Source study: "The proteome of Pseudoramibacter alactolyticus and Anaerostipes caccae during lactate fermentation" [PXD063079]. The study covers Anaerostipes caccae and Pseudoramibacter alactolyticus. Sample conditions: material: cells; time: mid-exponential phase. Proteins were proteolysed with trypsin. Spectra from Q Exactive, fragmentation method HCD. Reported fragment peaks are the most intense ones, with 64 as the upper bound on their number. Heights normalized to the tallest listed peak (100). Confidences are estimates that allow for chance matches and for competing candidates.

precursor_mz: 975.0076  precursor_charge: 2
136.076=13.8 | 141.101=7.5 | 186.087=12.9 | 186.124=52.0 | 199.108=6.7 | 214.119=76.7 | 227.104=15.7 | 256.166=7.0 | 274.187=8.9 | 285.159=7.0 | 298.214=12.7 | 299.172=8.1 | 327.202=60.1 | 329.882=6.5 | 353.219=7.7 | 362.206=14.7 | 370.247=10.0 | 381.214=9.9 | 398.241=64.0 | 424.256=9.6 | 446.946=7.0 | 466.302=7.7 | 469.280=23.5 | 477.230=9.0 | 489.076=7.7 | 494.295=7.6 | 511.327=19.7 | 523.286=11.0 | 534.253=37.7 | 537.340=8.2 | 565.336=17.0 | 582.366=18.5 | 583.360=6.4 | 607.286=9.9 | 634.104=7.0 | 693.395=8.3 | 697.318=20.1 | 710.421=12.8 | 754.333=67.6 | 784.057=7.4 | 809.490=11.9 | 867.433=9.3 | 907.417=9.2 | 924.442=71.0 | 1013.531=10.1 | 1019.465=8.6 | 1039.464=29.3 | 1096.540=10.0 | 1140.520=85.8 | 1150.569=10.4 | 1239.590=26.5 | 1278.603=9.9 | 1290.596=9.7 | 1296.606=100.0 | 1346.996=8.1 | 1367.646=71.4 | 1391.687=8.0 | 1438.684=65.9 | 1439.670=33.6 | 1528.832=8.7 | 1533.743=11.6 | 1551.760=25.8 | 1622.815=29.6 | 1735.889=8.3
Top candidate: NVIALAAGVTDGLGYGDNTK
Match confidence: confident, 99%
Elemental formula: C84H137N23O30; Calculated monoisotopic mass: 1947.9902 Da; Error: +5.4 ppm; Intensity explained: 80%; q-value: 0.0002
Annotation:
m/z 1296.606: y13+
m/z 1140.520: y11+
m/z 214.119: b2+
m/z 1367.646: y14+
m/z 924.442: y9+
m/z 754.333: y7+
m/z 1438.684: y15+
m/z 398.241: b4+
m/z 327.202: b3+
m/z 186.124: a2+
m/z 534.253: y5+
m/z 1622.815: y17+
m/z 1039.464: y10+
m/z 1239.590: y12+
m/z 1551.760: y16+
m/z 697.318: y6+
m/z 511.327: b5+
m/z 582.366: b6+
m/z 565.336: b6-NH3+
m/z 362.206: y3+
m/z 136.076: Imm-Y
m/z 710.421: b8+
m/z 298.214: internal IAL
m/z 809.490: b9+
m/z 1533.743: y16-H2O+
m/z 370.247: a4+
m/z 381.214: b4-NH3+
m/z 1278.603: y13-H2O+
m/z 867.433: y8+
m/z 907.417: y9-NH3+
m/z 477.230: y4+
m/z 693.395: b8-NH3+
m/z 1735.889: y18+
m/z 299.172: internal AAGV
m/z 494.295: b5-NH3+
m/z 256.166: internal ALA